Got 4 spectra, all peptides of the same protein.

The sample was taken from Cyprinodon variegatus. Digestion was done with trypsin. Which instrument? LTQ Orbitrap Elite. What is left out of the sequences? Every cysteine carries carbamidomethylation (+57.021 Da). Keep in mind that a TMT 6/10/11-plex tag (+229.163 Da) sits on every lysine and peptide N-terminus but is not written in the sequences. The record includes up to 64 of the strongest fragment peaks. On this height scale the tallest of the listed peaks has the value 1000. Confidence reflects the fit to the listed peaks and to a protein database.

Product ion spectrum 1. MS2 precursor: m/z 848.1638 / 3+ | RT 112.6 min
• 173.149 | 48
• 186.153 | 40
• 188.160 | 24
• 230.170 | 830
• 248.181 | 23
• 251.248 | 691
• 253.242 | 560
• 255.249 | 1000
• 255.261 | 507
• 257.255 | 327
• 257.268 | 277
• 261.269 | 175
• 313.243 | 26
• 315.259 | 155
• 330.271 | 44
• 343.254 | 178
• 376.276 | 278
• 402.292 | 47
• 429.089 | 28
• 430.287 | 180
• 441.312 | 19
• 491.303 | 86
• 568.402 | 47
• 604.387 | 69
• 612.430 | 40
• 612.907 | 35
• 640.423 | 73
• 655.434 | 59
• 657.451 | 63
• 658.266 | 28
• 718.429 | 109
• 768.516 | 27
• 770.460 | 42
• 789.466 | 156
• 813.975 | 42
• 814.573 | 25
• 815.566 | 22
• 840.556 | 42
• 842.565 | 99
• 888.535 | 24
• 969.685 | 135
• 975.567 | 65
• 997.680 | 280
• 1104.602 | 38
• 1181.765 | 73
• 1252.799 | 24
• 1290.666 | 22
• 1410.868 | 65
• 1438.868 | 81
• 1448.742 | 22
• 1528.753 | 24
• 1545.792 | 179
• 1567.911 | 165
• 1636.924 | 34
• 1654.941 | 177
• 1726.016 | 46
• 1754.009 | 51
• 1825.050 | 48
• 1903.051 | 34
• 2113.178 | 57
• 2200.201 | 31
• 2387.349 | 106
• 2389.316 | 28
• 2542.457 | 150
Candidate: LSPLKPSAGEESVANLDK
Match confidence: almost certain
Ion assignments: y1 = 376.276, y2 = 491.303, y3 = 604.387, y4 = 718.429, y5 = 789.466, y6 = 888.535, y7 = 975.567, y8 = 1104.602, y10 = 1290.666, y12 = 1448.742, y13 = 1545.792, y14 = 1903.051, y16 = 2113.178, b1 = 343.254, b2 = 430.287, b4 = 640.423, b5 = 997.680, b7 = 1181.765, b8 = 1252.799, b10 = 1438.868, b11 = 1567.911, b12 = 1654.941, b13 = 1754.009, b14 = 1825.050, b12-H2O = 1636.924, a1 = 315.259, a2 = 402.292, a4 = 612.430, a5 = 969.685, a10 = 1410.868, a13 = 1726.016, prec = 2542.457, int(PLK) = 568.402, int(SPLK) = 655.434, whole tag = 230.170

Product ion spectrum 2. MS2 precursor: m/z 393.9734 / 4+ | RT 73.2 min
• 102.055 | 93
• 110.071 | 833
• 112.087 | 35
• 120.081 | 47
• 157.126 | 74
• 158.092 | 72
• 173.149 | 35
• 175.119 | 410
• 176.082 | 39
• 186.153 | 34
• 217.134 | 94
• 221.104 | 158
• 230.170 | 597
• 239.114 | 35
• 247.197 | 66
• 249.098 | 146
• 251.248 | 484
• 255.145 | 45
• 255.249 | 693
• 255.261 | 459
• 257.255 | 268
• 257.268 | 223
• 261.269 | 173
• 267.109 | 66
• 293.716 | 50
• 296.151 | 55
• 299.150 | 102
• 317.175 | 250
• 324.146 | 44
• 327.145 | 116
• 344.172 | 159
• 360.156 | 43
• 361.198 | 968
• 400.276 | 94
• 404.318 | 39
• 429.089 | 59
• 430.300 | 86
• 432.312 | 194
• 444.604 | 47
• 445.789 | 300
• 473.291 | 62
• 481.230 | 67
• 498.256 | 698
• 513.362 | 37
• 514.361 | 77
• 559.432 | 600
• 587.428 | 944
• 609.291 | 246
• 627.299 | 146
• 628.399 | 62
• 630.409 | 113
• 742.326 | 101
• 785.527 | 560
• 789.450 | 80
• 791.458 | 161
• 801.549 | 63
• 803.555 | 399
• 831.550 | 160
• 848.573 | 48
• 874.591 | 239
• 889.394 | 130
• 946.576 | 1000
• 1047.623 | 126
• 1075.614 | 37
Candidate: KPFDEHWR
Match confidence: almost certain
Ion assignments: y1 = 175.119, y2 = 361.198, y3 = 498.256, y4 = 627.299, y5 = 742.326, y6 = 889.394, b1 = 587.428, b3 = 831.550, b4 = 946.576, b5 = 1075.614, y1-NH3 = 158.092, y2-NH3 = 344.172, y3-NH3 = 481.230, y4-H2O = 609.291, a1 = 559.432, a3 = 803.555, a5 = 1047.623, int(EH-CO) = 239.114, int(EH-H2O) = 249.098, int(EH) = 267.109, int(HW-CO) = 296.151, int(HW) = 324.146, int(PFD) = 360.156, E immonium = 102.055, H immonium = 110.071, R-NH3 immonium = 112.087, F immonium = 120.081, whole tag = 230.170

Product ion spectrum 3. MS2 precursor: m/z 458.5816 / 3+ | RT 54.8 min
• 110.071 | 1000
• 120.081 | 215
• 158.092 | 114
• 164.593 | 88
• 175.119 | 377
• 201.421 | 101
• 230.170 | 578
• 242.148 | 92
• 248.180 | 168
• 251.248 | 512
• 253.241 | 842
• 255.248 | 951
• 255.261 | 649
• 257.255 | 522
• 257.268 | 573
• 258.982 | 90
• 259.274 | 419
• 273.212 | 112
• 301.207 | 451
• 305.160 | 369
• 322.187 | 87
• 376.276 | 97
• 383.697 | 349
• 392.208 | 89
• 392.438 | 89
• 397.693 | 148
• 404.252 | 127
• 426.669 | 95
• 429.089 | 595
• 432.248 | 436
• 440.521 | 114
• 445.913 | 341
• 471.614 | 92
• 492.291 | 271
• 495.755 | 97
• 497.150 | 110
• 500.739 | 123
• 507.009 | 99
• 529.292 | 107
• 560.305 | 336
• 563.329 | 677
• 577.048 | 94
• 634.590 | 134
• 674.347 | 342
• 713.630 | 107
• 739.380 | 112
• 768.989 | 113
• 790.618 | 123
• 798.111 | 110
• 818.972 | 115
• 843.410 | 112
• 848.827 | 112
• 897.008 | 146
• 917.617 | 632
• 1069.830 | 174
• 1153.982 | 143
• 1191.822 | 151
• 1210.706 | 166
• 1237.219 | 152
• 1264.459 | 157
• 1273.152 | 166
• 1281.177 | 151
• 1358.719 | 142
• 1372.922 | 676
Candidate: AMQNHAAVFR
Match confidence: almost certain
Ion assignments: y1 = 175.119, y2 = 322.187, y4 = 492.291, y5 = 563.329, b1 = 301.207, b2 = 432.248, b3 = 560.305, b4 = 674.347, y1-NH3 = 158.092, y2-NH3 = 305.160, b5-NH3^2+ = 397.693, a1 = 273.212, a2 = 404.252, int(AAV) = 242.148, H immonium = 110.071, F immonium = 120.081, whole tag = 230.170

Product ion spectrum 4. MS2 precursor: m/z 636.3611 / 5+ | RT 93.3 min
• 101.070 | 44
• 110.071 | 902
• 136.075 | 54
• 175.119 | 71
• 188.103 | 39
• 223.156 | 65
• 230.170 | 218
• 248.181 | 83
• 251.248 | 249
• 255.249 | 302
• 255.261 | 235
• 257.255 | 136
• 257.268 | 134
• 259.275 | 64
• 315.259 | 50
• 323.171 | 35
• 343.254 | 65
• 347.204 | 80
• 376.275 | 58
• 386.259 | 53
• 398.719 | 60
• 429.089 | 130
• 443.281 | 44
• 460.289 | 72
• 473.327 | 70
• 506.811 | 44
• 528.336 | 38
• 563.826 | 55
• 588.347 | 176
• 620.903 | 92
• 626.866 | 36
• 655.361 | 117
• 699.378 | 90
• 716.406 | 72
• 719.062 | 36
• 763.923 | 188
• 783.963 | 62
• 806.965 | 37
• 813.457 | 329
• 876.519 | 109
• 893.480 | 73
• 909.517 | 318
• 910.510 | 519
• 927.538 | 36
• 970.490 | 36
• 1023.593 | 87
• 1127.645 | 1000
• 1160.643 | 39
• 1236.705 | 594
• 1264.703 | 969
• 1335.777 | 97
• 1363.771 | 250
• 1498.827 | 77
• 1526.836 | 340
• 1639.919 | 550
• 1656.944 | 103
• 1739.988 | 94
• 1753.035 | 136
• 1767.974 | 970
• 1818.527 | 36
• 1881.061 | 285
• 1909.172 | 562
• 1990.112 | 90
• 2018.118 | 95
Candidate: GVGPDKDHVYLQLHHLPPQQLATR
Match confidence: almost certain
Ion assignments: y1 = 175.119, y3 = 347.204, y4 = 460.289, y5 = 588.347, y6 = 716.406, y7 = 813.457, y8 = 910.510, y9 = 1023.593, y10 = 1160.643, b2 = 386.259, b3 = 443.281, b5 = 655.361, b6^2+ = 506.811, b7 = 1127.645, b8 = 1264.703, b9 = 1363.771, b10 = 1526.836, b10^2+ = 763.923, b11 = 1639.919, b12 = 1767.974, b13 = 1881.061, b14 = 2018.118, b15^3+ = 719.062, y6-NH3 = 699.378, y7-NH3^2+ = 398.719, y8-NH3 = 893.480, a8 = 1236.705, a9 = 1335.777, a12 = 1739.988, int(PPQ) = 323.171, Q immonium = 101.070, H immonium = 110.071, Y immonium = 136.075, whole tag = 230.170

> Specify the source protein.
Succinate dehydrogenase [ubiquinone] flavoprotein subunit, mitochondrial (A0A3Q2DQ87).

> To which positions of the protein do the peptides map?
GVGPDKDHVYLQLHHLPPQQLATR (355-378), LSPLKPSAGEESVANLDK (480-497), AMQNHAAVFR (517-526), KPFDEHWR (615-622).

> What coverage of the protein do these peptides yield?
60 of 663 residues, which is 9%.